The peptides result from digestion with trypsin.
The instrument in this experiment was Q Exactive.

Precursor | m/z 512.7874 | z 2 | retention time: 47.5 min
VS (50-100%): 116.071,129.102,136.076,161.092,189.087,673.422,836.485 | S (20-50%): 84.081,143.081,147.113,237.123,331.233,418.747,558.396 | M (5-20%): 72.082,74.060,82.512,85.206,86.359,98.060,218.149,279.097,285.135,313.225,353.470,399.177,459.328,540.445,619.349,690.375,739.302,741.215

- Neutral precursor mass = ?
  (m/z − 1.00728) × 2 = 1023.560 Da.

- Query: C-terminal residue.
  Lysine, K.

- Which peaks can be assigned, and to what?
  {"y_1 +K": 147.113, "y_2 +A": 218.149, "y_3 +L": 331.233, "y_4 +K": 459.328, "y_5 +V": 558.396, "y_6 +D": 673.422, "y_7 +Y": 836.485, "y_7^2": 418.747, "b_2 +ST": 189.087, "y_1-H2O": 129.102, "y_3-H2O": 313.225, "a_2": 161.092, "internal YD": 279.097, "Imm-V": 72.082, "Imm-T": 74.060, "Imm-K-NH3": 84.081, "Imm-Y": 136.076}

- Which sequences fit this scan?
  STYDVKLAK
ID confidence: confident, 99%
Other candidates: none found

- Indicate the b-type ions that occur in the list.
  b2.

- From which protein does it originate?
  Putative 60S ribosomal protein (C3747_344g27, A0A2V2V4E5, Trypanosoma cruzi), residues 115 to 123.

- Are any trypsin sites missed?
  It contains 1, located after K6.